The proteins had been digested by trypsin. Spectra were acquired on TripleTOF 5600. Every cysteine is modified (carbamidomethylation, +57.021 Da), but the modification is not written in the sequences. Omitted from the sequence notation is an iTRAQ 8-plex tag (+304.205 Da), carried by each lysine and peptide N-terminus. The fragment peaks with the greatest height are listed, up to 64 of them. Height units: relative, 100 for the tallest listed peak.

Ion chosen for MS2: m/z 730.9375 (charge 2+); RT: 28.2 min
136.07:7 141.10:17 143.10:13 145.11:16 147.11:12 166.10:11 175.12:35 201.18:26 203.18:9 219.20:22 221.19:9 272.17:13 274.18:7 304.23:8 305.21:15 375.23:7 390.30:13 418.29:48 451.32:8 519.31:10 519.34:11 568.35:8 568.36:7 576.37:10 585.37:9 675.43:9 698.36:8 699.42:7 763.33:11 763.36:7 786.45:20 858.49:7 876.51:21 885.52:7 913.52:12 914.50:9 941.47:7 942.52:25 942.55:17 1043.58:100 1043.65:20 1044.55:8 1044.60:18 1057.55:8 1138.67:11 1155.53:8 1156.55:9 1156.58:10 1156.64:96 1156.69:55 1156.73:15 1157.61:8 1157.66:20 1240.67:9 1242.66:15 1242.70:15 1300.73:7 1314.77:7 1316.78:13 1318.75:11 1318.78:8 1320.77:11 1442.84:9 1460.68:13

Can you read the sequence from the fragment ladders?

The precursor is at m/z 730.9375, its charge is 2+, and its neutral mass is 1459.860 Da.

Starting from water plus a proton (19.018), the y series reads from the C-terminus:
y1 175.12: +156.10 = R
y3 375.23: +200.11 = a gap consistent with L/I + S, or T + V
y5 585.37: +210.14 = a gap consistent with L/I + P
y6 699.42: +114.05 = N
y7 786.45: +87.03 = S
y8 885.52: +99.07 = V
y9 942.55: +57.03 = G
y10 1043.58: +101.03 = T
From the last y ion to the whole peptide (MH+): 417.29 = L/I with the terminal +304.21

b ions read from the N-terminal end; the starting point is a proton (1.007):
b1 418.29: +417.28 = L/I with the terminal +304.21
b2 519.34: +101.05 = T
b3 576.37: +57.03 = G
b4 675.43: +99.06 = V
b6 876.51: +201.08 = a gap consistent with N + S

What the steps support is LTGVSN[gap 210.14][gap 200.11]R; they leave the rest open. L stands for leucine or isoleucine, which have the same mass.

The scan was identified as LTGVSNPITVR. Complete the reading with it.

The gap of 210.14 is PI, calculated 210.137.
The gap of 200.11 is TV, calculated 200.116.
Its calculated mass is 1459.867 Da, and the precursor gives 1459.860.

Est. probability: 99%
Identified fragments: 175.12 is y1+, 375.23 is y3+, 390.30 is a1+, 418.29 is b1+, 519.34 is b2+, 568.35 is y5-NH3+, 576.37 is b3+, 585.37 is y5+, 675.43 is b4+, 699.42 is y6+, 786.45 is y7+, 858.49 is b6-H2O+, 876.51 is b6+, 885.52 is y8+, 942.55 is y9+, 1043.58 is y10+